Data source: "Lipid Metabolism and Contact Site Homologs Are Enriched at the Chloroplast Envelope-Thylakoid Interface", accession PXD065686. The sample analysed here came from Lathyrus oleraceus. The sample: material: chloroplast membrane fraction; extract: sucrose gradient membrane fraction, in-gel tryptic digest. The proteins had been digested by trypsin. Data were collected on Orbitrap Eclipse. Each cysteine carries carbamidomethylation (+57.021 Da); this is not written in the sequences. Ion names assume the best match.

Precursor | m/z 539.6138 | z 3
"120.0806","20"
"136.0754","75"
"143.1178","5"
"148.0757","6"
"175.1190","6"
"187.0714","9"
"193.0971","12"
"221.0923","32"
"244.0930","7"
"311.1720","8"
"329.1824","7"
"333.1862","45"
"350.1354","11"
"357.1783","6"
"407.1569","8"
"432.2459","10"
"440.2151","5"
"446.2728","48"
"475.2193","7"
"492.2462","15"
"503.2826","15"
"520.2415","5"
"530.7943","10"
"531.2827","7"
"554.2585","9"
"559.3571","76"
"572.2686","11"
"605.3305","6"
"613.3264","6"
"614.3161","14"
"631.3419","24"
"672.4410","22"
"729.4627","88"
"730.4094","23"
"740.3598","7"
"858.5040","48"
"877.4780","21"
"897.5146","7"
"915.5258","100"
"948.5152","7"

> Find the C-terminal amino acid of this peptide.
Residue: lysine (K).

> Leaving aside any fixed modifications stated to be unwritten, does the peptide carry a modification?
No, nothing to report.

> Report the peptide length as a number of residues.
It has 17 residues.

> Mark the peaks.
432.2459 y(4)+; 503.2826 y(5)+ +A; 631.3419 y(6)+ +Q; 730.4094 y(7)+ +V; 877.4780 y(8)+ +F; 948.5152 y(9)+ +A; 187.0714 b(2)+ +EG; 357.1783 b(4)+ +AV; 572.2686 b(7)+ +TGG; 740.3598 b(9)+ +PA; 613.3264 y(6)-H2O+; 614.3161 y(6)-NH3+; 440.2151 b(5)-H2O+; 554.2585 b(7)-H2O+; 329.1824 a(4)+; 120.0806 immonium F

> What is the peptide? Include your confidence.
EGAVTGGPAFVQAVGEK - secure, 99%
Further peaks fit a co-eluting peptide: YGEGLLLGTR/2 at m/z 539.80, with 175.1190 y(1)+; 221.0923 b(2)+; 333.1862 y(3)+; 350.1354 b(3)+; 407.1569 b(4)+; 446.2728 y(4)+; 520.2415 b(5)+; 559.3571 y(5)+; 672.4410 y(6)+; 729.4627 y(7)+; 858.5040 y(8)+; 915.5258 y(9)+